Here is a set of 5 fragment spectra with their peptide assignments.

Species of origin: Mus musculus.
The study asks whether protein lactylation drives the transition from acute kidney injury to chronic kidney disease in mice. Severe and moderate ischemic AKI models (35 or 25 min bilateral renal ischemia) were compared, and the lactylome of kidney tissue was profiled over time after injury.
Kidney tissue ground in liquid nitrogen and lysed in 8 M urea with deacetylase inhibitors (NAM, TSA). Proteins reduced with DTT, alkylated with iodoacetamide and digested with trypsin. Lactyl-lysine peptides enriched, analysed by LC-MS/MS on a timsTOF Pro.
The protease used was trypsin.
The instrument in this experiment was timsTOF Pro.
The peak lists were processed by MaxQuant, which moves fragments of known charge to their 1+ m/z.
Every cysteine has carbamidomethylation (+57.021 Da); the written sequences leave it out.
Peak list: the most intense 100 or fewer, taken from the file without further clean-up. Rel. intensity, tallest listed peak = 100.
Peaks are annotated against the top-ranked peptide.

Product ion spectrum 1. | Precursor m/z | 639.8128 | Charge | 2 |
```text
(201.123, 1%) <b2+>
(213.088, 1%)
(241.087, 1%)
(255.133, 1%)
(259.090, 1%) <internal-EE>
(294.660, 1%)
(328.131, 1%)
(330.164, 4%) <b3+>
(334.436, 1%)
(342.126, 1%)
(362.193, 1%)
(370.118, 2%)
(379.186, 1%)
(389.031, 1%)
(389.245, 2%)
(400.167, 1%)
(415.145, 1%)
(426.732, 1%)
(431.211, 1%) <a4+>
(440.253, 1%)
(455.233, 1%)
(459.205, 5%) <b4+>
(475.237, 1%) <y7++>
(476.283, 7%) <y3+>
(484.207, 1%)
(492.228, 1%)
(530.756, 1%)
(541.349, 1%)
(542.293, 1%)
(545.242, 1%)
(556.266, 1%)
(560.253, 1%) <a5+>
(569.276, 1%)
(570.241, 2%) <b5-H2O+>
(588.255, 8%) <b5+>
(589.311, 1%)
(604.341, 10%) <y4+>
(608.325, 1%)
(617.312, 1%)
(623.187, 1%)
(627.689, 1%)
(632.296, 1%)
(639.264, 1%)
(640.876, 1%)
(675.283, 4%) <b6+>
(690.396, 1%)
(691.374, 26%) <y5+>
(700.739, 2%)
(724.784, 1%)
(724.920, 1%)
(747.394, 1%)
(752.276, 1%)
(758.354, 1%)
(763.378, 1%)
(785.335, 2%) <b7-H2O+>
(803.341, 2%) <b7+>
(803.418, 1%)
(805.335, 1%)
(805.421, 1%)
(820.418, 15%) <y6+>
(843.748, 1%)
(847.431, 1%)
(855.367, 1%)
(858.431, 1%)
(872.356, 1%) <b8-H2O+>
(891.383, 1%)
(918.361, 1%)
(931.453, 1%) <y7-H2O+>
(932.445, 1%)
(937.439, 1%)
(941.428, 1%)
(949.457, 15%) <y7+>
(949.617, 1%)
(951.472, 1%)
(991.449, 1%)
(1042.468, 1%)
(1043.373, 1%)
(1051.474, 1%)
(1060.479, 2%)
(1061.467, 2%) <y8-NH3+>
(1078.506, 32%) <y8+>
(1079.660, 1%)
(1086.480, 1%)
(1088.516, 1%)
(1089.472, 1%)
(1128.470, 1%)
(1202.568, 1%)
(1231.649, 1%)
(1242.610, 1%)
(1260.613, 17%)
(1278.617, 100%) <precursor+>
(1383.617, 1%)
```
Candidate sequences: {"SLEEESQSK(hib)R": 0.90}
Protein: Periplakin (Ppl, Q9R269); Neutral mass: 1277.611 Da; Residues the ladder does not order: S1-L2, S8-R10

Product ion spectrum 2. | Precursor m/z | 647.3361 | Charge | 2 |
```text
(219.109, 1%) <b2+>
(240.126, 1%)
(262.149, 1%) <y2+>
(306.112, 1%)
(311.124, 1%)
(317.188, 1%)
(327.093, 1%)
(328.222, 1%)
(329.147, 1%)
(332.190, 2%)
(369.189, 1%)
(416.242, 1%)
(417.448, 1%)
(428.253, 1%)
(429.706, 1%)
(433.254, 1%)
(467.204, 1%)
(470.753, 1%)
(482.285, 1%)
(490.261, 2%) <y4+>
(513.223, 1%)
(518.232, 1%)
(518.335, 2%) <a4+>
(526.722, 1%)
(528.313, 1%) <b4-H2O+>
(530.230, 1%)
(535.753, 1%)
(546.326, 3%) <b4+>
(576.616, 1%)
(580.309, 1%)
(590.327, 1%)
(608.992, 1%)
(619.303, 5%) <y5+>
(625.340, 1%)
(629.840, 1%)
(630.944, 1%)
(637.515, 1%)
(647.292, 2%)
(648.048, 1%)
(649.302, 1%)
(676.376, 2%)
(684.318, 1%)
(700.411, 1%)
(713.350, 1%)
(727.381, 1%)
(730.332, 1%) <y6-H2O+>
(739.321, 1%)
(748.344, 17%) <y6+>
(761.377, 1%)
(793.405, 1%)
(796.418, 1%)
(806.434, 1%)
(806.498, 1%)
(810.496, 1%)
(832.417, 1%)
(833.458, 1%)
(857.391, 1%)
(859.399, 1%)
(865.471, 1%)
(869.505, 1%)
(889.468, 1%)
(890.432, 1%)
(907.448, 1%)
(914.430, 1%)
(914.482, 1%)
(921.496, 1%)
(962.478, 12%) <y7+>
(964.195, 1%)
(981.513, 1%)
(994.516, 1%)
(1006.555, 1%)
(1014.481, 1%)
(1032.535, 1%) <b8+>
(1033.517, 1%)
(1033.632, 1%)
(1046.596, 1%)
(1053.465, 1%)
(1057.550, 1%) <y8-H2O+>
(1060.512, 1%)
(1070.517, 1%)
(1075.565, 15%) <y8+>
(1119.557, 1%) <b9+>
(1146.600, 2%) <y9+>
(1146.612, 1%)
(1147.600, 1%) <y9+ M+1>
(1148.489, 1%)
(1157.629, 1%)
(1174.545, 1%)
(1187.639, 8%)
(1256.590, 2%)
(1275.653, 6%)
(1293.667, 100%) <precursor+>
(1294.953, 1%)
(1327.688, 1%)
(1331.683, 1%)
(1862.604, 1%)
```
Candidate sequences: {"FALK(hib)EEDISR": 0.90}
Protein: Mitochondrial fission regulator 1-like (Mtfr1l, Q9CWE0); Neutral mass: 1292.658 Da; Residues the ladder does not order: D7-I8

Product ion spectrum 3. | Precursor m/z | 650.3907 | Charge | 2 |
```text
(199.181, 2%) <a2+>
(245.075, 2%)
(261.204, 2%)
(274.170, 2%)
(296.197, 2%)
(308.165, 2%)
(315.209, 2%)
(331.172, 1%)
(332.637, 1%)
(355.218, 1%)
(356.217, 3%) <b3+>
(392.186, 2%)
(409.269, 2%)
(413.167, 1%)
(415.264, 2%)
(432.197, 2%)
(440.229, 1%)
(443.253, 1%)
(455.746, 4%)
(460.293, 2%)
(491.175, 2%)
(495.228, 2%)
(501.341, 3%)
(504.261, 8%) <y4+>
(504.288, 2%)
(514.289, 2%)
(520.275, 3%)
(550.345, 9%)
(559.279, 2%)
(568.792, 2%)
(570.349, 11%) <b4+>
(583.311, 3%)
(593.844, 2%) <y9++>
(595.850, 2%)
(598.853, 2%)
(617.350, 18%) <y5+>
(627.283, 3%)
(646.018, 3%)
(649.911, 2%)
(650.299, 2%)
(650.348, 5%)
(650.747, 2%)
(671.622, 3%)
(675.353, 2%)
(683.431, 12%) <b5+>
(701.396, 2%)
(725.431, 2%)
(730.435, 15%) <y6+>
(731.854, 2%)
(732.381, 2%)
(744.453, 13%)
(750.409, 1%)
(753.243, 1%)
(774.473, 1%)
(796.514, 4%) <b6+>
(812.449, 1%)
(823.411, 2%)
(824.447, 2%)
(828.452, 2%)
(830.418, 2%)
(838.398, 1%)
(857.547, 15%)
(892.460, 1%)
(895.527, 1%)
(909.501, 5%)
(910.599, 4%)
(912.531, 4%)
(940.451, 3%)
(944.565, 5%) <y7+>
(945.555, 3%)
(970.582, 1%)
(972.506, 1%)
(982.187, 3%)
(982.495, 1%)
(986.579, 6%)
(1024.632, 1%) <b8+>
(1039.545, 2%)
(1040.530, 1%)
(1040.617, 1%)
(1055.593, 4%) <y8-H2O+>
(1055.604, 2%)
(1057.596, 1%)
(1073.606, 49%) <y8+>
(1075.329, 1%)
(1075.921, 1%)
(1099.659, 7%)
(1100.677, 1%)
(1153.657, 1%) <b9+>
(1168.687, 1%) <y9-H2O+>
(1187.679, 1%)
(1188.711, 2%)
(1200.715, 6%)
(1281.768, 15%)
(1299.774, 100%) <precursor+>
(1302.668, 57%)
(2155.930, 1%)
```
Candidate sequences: {"LIEK(hib)LIIDEK": 0.90}
Protein: Nuclear inhibitor of protein phosphatase 1 (Ppp1r8, Q8R3G1); Neutral mass: 1298.767 Da; Residues the ladder does not order: I7-D8

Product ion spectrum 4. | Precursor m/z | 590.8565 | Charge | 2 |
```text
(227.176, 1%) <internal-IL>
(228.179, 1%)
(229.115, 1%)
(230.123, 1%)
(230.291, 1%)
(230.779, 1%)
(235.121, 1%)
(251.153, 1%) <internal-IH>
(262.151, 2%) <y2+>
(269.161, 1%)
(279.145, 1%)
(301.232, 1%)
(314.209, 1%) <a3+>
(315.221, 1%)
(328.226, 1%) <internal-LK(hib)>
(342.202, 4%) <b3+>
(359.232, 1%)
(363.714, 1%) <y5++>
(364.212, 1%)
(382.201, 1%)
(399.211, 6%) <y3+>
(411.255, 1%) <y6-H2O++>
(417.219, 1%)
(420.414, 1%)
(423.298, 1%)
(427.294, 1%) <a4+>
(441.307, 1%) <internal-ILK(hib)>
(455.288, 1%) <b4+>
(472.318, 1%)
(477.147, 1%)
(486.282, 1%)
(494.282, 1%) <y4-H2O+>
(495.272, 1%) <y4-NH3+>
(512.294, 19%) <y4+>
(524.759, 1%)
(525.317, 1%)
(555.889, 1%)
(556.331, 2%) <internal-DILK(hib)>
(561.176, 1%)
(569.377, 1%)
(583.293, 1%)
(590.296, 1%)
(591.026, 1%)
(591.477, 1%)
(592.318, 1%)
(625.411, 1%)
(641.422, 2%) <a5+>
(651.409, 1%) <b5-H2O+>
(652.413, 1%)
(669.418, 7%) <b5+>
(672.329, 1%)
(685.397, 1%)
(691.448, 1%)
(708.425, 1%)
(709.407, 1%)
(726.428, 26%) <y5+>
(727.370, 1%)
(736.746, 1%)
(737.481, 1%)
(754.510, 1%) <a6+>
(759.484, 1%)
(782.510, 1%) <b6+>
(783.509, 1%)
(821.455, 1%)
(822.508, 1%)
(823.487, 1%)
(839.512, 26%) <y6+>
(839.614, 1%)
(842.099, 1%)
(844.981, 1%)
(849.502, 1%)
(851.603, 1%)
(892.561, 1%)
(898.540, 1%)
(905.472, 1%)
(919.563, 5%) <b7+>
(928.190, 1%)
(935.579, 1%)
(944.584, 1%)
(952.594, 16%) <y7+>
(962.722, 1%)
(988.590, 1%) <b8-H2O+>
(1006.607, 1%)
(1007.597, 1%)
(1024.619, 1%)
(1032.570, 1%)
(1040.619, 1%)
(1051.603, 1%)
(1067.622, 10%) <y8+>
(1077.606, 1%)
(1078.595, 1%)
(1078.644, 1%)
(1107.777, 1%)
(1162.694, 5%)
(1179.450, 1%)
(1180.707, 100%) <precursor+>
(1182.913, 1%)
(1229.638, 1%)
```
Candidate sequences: {"LDILK(hib)IHSR": 0.90}
Protein: 26S proteasome regulatory subunit 8 (Psmc5, P62196); Neutral mass: 1179.698 Da; Residues the ladder does not order: S8-R9

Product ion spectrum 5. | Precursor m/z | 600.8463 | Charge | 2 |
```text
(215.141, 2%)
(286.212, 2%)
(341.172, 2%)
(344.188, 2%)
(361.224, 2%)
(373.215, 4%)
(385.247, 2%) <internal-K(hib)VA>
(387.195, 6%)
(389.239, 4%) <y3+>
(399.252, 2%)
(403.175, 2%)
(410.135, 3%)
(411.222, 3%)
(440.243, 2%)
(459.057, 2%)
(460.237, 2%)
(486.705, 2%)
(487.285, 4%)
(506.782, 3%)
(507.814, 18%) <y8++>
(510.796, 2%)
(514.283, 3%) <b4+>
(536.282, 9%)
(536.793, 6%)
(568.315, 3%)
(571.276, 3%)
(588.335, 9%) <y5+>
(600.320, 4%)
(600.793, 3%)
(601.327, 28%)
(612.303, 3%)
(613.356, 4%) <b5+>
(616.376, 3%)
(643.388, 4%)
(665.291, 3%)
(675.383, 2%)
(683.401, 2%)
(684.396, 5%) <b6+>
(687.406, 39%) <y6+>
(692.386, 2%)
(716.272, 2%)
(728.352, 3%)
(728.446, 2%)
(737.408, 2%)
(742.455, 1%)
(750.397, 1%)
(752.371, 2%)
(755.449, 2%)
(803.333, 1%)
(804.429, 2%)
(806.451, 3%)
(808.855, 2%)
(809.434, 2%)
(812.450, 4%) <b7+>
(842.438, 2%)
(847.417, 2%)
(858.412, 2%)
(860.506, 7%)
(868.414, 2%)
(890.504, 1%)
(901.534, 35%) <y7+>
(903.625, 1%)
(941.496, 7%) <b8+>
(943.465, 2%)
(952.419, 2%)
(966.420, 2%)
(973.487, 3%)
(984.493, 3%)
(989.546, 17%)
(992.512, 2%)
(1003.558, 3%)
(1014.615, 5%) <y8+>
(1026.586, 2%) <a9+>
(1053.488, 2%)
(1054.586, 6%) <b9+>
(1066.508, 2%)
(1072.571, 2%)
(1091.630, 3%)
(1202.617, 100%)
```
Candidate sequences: {"DALK(hib)VAQEIK": 0.90}
Neutral mass: 1199.678 Da; Residues the ladder does not order: D1-A2